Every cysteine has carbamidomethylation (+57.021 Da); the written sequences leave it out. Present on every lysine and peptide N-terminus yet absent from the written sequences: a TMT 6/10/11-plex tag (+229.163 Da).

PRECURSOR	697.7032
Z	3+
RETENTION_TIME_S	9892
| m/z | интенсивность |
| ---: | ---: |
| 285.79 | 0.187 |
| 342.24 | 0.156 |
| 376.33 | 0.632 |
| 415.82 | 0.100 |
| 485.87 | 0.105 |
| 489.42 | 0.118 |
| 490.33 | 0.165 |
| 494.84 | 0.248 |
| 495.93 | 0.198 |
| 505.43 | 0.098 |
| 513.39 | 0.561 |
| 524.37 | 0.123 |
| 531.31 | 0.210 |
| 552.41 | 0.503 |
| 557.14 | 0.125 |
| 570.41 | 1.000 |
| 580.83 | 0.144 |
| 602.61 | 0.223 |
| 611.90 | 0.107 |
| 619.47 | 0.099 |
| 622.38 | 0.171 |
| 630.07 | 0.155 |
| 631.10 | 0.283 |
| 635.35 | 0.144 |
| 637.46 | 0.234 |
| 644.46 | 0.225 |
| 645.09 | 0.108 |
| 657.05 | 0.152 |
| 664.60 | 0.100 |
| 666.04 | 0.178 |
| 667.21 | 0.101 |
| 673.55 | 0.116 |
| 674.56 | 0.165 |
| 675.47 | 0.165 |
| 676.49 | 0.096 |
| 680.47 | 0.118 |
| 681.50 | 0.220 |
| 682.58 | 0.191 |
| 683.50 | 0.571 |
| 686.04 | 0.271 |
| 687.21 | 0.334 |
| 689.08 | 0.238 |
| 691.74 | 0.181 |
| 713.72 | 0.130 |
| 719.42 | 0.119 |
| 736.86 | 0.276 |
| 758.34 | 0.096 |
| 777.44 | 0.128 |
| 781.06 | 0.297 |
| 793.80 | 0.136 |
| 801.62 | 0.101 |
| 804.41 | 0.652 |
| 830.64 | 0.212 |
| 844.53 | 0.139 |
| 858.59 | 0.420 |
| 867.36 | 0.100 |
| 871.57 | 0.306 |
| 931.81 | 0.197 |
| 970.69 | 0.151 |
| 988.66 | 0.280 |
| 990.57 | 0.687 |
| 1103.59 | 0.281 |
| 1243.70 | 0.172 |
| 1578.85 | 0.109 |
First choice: Q[Deamidated]GDTGDWIGTFLGHK
Match probability: 0.80
Interpreted peaks: y3++ (285.79) | y4++ (342.24) | y1 (376.33) | y5++ (415.82) | y7-H2O++ (485.87) | y7++ (494.84) | y2 (513.39) | b3 (531.31) | b8++ or y3-H2O (552.41) | y3 (570.41) | b9++ (580.83) | b10-H2O++ (622.38) | y9++ (644.46) | y4 (683.50) | precursor-H2O+++ (691.74) | y12++ or b13-H2O++ (781.06) | b6 (804.41) | y5 (830.64) | b14++ (858.59) | y14++ (867.36) | y7 (988.66) | b7 (990.57) | b8 (1103.59) | b13 (1578.85)

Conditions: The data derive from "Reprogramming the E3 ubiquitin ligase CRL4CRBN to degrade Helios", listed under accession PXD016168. The sample was prepared from Homo sapiens. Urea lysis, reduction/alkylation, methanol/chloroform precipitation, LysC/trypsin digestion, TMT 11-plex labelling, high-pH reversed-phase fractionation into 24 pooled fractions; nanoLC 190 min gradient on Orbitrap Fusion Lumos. Experimental condition: run type: fraction series; strain: Jurkat; material: cells; health: T-cell acute lymphoblastic leukemia cell line; time: 4 hours; tmt channels: vehicle (DMSO) x3, ALV1 1 µM, ALV2 1 µM; fraction: 17. Digest: trypsin. MS/MS on Orbitrap Fusion Lumos, fragmentation by CID. The fragment scans are low resolution (about ±0.5 m/z).